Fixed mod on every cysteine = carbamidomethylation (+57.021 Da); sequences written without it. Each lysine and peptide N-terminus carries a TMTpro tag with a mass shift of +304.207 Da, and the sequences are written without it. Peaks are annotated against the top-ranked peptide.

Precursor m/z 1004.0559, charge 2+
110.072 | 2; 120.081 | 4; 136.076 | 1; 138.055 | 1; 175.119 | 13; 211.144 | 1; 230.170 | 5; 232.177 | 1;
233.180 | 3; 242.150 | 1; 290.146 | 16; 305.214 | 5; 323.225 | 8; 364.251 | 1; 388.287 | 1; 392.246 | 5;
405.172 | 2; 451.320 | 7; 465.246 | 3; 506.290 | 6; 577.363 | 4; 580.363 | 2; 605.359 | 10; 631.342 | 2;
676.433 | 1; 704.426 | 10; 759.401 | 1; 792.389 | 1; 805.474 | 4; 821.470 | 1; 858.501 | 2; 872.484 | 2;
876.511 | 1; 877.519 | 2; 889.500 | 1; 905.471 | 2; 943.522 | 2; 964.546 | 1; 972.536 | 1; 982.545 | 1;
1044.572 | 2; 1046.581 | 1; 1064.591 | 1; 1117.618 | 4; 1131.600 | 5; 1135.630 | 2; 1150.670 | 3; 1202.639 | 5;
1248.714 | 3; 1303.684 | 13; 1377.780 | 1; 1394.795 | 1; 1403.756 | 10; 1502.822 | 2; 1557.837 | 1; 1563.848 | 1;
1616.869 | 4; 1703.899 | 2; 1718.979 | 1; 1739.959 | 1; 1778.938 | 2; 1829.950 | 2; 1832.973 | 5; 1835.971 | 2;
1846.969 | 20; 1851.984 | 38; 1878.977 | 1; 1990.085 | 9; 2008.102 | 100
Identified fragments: y1 +R at 175.12, y2 +D at 290.15, y3 +D at 405.17, y5 +LL at 631.34, y6 +Q at 759.40, y7 +I at 872.48, y8 +A at 943.52, y9 +T at 1044.57, y10 +S at 1131.60, y11 +A at 1202.64, y12 +T at 1303.68, b1 +S at 392.25, b2 +N at 506.29, b3 +V at 605.36, b4 +V at 704.43, b5 +T at 805.47, b6 +A at 876.51, b8 +ST at 1064.59, b9 +A at 1135.63, b10 +I at 1248.71, b6-H2O at 858.50, b8-H2O at 1046.58, b9-H2O at 1117.62, a1 at 364.25, a3 at 577.36, a4 at 676.43, intact tag at 305.21, b6+i at 877.52
Plausible peptides:
#1 SNVVTASTAIQLLDDR (0.99)
Mods: only the fixed ones | Elemental formula: C79[13C]7H148N22[15N]2O30 | Calculated monoisotopic mass: 2006.0969 Da | Share of listed intensity explained: 33% | Bonds covered: 14 of 15 | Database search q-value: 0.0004 | Organism: Python bivittatus | Stretches of unproven order: none

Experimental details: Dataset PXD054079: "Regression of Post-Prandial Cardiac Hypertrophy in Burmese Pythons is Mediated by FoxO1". Source organism: Python bivittatus. Recorded for this sample: material: heart ventricle tissue; mixed: pooled feeding timepoints (TMT multiplex). The peptides result from digestion with trypsin. Instrument: Q Exactive HF-X. These are deconvoluted peaks, so an ion of higher charge, the precursor included, can appear at its 1+ m/z.